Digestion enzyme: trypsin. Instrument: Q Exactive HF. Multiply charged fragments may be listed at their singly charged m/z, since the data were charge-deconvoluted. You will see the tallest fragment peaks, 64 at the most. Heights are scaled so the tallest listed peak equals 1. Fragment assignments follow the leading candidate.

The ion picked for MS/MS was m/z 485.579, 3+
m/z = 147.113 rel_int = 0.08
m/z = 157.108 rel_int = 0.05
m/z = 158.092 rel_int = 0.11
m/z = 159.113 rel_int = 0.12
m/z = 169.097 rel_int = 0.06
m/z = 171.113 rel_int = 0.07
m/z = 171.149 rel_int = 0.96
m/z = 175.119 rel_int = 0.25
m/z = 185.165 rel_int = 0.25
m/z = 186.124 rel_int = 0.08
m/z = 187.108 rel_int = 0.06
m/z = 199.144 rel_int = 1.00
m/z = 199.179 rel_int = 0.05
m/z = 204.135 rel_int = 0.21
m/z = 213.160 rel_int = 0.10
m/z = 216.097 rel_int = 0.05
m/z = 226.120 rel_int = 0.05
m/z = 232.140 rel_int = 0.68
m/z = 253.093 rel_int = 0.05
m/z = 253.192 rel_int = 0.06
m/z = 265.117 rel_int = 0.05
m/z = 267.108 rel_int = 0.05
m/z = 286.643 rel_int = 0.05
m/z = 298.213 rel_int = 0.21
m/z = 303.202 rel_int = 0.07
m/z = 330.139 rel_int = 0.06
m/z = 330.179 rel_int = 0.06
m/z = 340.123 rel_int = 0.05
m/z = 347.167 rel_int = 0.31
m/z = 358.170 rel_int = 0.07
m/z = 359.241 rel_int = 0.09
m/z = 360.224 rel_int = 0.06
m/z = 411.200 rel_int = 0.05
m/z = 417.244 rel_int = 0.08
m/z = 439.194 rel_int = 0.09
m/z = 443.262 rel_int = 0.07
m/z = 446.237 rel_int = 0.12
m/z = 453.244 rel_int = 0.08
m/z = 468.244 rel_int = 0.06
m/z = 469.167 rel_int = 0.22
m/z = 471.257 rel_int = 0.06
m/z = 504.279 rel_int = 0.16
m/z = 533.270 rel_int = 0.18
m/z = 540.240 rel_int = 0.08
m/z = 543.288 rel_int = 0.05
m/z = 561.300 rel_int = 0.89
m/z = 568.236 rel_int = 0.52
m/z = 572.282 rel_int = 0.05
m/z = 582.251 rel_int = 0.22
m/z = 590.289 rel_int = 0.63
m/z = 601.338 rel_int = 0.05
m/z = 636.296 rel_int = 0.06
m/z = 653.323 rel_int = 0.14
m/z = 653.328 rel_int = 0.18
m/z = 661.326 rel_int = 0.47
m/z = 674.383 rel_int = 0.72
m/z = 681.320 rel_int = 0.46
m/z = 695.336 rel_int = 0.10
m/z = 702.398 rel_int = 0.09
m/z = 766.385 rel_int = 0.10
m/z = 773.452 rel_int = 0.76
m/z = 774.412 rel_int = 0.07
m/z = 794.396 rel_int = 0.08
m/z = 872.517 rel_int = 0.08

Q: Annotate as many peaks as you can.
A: y1 175.119, y2 232.140, y3 347.167, y4 446.237, y5 533.270, y6 590.289, y7 661.326, y8 774.412, b2 187.108, b4 439.194, b5 568.236, b6 681.320, b7 794.396, y1-H2O 157.108, y1-NH3 158.092, y3-NH3 330.139, y6-H2O 572.282, y6-H2O 2+ 286.643, b2-H2O 169.097, a2 159.113, a4 411.200, a5 540.240, a6 653.323, internal AGS 216.097, internal ILA 298.213, internal SDH 340.123, internal SDHE 469.167

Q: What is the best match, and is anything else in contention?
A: VSDHEILAGSVDGR [very high, 99%]

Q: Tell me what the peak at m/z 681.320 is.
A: The peak at m/z 681.320 is the ion b6, which here means the first 6 residues (VSDHEI), charge 1+.

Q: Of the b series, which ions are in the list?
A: b2, b4, b5, b6 and b7.

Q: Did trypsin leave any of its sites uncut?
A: No missed sites.